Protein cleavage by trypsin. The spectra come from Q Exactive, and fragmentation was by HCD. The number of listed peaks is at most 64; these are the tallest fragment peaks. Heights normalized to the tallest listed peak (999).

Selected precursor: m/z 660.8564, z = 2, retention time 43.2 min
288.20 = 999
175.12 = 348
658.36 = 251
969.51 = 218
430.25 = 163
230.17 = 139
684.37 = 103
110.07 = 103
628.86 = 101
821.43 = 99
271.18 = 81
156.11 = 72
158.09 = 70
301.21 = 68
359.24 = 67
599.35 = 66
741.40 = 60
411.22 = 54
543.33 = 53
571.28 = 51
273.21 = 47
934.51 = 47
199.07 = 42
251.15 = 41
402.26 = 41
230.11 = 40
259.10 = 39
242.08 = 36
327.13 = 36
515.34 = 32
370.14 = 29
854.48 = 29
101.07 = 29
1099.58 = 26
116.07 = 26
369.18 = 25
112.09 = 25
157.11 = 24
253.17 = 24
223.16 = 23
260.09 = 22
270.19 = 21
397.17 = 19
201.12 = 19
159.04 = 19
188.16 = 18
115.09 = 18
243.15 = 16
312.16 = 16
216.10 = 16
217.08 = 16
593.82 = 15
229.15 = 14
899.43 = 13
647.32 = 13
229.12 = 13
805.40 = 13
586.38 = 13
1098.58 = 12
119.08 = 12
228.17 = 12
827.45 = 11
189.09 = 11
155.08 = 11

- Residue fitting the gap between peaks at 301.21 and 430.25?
  Taking the difference yields 129.04, in agreement with glutamate (E), residue mass 129.04.

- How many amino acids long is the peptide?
  9 amino acid residues.

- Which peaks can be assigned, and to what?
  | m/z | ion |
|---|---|
| 175.12 | y1 +R |
| 288.20 | y2 +I |
| 301.21 | b1 +[+229.1629]-A |
| 430.25 | b2 +E |
| 543.33 | b3 +I |
| 658.36 | b4 +D |
| 805.40 | b5 +M[+15.9949] |
| 157.11 | y1-H2O |
| 158.09 | y1-NH3 |
| 270.19 | y2-H2O |
| 271.18 | y2-NH3 |
| 599.35 | y5-CH4SO |
| 741.40 | b5-CH4SO |
| 854.48 | b6-CH4SO |
| 969.51 | b7-CH4SO |
| 273.21 | a1 |
| 402.26 | a2 |
| 515.34 | a3 |
| 628.86 | prec-CH4SO 2+ |
| 201.12 | internal-ID-CO |
| 229.12 | internal-ID |
| 112.09 | immonium R-NH3 |
| 230.17 | whole tag |

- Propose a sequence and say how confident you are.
  [+229.1629]-AEIDM[+15.9949]LDIR
Confidence in the match: almost certain, 99%